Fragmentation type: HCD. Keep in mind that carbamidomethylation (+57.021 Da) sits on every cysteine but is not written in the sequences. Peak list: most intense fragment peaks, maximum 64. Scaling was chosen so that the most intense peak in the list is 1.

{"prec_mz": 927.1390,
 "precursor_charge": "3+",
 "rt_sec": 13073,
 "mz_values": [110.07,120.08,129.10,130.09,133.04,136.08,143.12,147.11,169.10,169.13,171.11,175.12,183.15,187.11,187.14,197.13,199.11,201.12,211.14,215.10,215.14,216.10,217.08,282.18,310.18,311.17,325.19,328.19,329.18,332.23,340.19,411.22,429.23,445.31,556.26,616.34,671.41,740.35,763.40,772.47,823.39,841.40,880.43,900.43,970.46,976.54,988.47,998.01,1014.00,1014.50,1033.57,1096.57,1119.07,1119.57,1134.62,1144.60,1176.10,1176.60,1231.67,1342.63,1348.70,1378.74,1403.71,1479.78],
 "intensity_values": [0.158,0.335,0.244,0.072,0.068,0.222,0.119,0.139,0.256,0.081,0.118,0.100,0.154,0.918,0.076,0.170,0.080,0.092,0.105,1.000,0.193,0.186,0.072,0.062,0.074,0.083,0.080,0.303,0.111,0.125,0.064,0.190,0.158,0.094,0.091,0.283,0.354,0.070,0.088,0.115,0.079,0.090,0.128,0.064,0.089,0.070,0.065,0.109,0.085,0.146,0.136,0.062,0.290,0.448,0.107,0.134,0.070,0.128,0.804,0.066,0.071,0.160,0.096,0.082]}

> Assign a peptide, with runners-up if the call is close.
* DVLTNPISEETTTFPTGGFTPEIGKK 99%

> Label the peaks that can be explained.
147.11 is y1 +K; 332.23 is y3 +GK; 445.31 is y4 +I; 671.41 is y6 +PE; 976.54 is y9 +GFT; 1033.57 is y10 +G; 1134.62 is y11 +T; 1231.67 is y12 +P; 616.34 is y12^2; 1378.74 is y13 +F; 1479.78 is y14 +T; 1014.00 is y19^2; 1119.07 is y21^2 +PI; 1176.10 is y22^2 +N; 215.10 is b2 +DV; 328.19 is b3 +L; 429.23 is b4 +T; 129.10 is y1-18; 130.09 is y1-17; 310.18 is b3-18; 411.22 is b4-18; 187.11 is a2; 143.12 is internal IG-28; 171.11 is internal IG; 183.15 is internal PI-28; 199.11 is internal PT; 201.12 is internal IS; 211.14 is internal PI; 216.10 is internal TN; 217.08 is internal SE; 311.17 is internal LTN-18; 325.19 is internal NPI; 329.18 is internal LTN; 340.19 is internal PEI; 556.26 is internal PISEE; 120.08 is immonium F; 1014.50 is y19^2 M+1; 1119.57 is y21^2 M+1; 1176.60 is y22^2 M+1

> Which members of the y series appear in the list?
y1, y3, y4, y6, y9, y10, y11, y12, y13, y14, y19, y21 and y22.